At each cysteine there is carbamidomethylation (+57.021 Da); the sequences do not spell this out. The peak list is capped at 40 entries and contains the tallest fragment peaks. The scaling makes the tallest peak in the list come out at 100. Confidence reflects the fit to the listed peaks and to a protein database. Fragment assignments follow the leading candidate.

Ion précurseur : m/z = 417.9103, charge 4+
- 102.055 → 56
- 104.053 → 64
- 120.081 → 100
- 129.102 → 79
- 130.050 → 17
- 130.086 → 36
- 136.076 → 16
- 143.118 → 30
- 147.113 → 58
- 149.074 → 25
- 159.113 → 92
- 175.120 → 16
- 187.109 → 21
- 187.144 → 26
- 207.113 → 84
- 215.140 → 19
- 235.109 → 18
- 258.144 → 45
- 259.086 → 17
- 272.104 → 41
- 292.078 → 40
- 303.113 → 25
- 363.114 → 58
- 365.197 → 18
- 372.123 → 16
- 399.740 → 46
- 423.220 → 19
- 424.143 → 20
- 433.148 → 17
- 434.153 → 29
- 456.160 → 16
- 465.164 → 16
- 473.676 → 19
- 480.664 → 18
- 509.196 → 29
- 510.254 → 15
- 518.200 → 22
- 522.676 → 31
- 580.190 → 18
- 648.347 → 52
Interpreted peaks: y1 at 147.113, y3 at 423.220, y4 at 510.254, y7^2 at 433.148, y9^2 at 518.200, b2 at 292.078, b3 at 363.114, b4 at 434.153, y1-18 at 129.102, y1-17 at 130.086, y2-18 at 258.144, y7-18^2 at 424.143, y8-18^2 at 473.676, y9-18^2 at 509.196, VS-28 internal at 159.113, VS internal at 187.109, SF-28 internal at 207.113, SF internal at 235.109, CAA internal at 303.113, imm E at 102.055, imm M at 104.053, imm F at 120.081
Plausible peptides:
  MCAAEAAVSDDSFEK + a calcium ion in place of two protons (+37.947 Da) (site open) (prob. 90%)
Protein: Albumin 1 (alb1, P21848)
Location: 413-427
Species: Salmo salar
Measured neutral mass: 1667.612 Da

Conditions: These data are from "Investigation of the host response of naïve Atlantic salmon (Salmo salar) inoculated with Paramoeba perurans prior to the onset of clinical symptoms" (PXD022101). Sample from Salmo salar. The peptides come from proteins digested with trypsin. Mass spectrometer: Q Exactive. Fragmentation method: HCD.